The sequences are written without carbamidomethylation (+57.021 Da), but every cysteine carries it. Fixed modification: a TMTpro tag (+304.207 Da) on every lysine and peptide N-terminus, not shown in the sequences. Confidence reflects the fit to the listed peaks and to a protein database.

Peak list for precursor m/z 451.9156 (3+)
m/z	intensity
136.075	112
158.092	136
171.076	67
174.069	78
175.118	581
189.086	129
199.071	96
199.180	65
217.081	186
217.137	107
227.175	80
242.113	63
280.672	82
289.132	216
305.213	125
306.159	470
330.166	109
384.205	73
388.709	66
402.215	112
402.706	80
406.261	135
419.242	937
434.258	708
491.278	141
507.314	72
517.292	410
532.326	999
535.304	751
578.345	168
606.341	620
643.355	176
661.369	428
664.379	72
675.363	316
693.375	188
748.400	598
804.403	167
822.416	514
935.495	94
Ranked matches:
1. ETASELLMR (confident)
Bonds covered: 8 of 8
Protein match: Spectrin beta chain, non-erythrocytic 1 (SPTBN1, Q01082)
Species: Homo sapiens
Measured neutral mass: 1352.725 Da
Stretches of unproven order: none
Interpreted peaks: y1 = 175.118, y2 = 306.159, y3 = 419.242, y4 = 532.326, y5 = 661.369, y6 = 748.400, b1 = 434.258, b2 = 535.304, b3 = 606.341, b4 = 693.375, b5 = 822.416, b6 = 935.495, y1-NH3 = 158.092, y2-NH3 = 289.132, y3-NH3 = 402.215, y5-H2O = 643.355, b2-H2O = 517.292, b4-H2O = 675.363, b5-H2O = 804.403, a1 = 406.261, a2 = 507.314, a3 = 578.345, internal-SE-CO = 189.086, internal-SE-H2O = 199.071, internal-LL-CO = 199.180, internal-SE = 217.081, internal-LL = 227.175, internal-SEL = 330.166, intact tag = 305.213

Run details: The sample derives from Homo sapiens. Sample details: run type: fraction series; material: spinal cord tissue; extract: high-pH reversed-phase peptide fraction; fraction: 62. enzyme=trypsin. Instrument = Orbitrap Astral; fragmentation = HCD.